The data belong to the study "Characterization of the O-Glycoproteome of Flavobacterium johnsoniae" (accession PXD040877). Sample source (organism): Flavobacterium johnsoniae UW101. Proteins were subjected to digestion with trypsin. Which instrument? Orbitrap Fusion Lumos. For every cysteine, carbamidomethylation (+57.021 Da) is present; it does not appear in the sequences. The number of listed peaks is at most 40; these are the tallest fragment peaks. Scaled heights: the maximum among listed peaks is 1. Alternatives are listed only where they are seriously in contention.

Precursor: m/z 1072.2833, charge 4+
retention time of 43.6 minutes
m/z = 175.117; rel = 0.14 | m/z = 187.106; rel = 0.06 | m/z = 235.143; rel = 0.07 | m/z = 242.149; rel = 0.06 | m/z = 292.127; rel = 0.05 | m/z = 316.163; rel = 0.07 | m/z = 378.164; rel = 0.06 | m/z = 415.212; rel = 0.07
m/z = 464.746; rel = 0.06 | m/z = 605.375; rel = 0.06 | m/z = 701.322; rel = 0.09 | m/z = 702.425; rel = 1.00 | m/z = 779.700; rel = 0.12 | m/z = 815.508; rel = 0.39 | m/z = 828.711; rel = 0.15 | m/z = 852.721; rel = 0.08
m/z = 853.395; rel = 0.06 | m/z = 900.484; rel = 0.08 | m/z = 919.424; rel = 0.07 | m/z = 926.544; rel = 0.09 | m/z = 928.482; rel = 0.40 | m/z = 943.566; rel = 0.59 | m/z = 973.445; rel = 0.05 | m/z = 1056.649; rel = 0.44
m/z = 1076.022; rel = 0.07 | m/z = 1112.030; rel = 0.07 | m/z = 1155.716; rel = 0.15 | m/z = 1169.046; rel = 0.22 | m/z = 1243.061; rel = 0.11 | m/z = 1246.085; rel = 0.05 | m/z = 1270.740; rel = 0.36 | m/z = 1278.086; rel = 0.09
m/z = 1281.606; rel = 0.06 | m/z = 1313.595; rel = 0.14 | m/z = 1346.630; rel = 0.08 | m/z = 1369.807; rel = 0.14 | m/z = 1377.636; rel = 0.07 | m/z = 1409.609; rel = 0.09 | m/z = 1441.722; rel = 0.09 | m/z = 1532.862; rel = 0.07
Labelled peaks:
175.117,y1
187.106,int. VS
242.149,int. LQ
292.127,int. QY
316.163,int. PAF
378.164,int. ETF
415.212,b7^2+
464.746,b8^2+
605.375,y5
702.425,y6
779.700,b21^3+
815.508,y7
828.711,b22^3+
900.484,a8
926.544,y8-NH3
928.482,b8
943.566,y8
1056.649,y9
1076.022,b19^2+
1155.716,y10
1169.046,b21^2+
1270.740,y11
1278.086,b23^2+
1313.595,b24^2+
1369.807,y12
1377.636,b25^2+
1441.722,b13
1532.862,y13
Candidate: KVSETFHVPTVTDIHTNEDADM(ox)AAQYVDVLQIPAFLVR
Confidence: fairly confident, 90%
Molecular formula: C191H297N49O61S | Matched intensity: 86% | Cleavages seen: 18 of 37 | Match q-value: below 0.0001 | Order taken from the database: K1-H7, P9-D13, I14-D19, A20-D21, A34-V37